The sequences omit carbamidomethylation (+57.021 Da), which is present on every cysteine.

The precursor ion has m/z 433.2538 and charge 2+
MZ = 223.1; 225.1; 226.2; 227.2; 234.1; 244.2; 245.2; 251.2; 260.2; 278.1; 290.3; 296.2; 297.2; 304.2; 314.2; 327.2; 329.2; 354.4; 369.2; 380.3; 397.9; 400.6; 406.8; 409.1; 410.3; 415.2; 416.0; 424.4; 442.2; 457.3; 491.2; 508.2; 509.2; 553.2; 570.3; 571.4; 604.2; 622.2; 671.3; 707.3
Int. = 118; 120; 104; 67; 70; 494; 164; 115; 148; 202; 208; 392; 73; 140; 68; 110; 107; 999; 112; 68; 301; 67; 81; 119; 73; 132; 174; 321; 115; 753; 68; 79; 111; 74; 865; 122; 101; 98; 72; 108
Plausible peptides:
* ASHLGRPK, probability 0.99
Modified residues: none
Calculated mass: 864.4930 Da
Precursor error: +0.1 ppm
Bonds covered: 5 of 7
Protein match: Phosphoglycerate kinase (pgk, P40924)
Location: 57-64
Neutral mass: 864.493 Da
Cleavage: one end was not made by the enzyme
Peak annotations: 244.2 -> y2, 457.3 -> y4, 570.3 -> y5, 707.3 -> y6, 354.4 -> y6^2+, 397.9 -> y7^2+, 296.2 -> b3, 409.1 -> b4, 622.2 -> b6, 278.1 -> b3-H2O, 424.4 -> prec-H2O^2+, 571.4 -> y5 13C

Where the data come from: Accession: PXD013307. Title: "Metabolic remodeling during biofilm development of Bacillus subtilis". Sample: Bacillus subtilis subsp. subtilis NCIB 3610 = ATCC 6051 = DSM 10. The sample: strain: NCIB 3610; material: pellicle biofilm cells; time: 32 h. Digest: trypsin. Fragmentation mode: HCD. Fragments were measured at unit resolution, so match them within 0.5 m/z.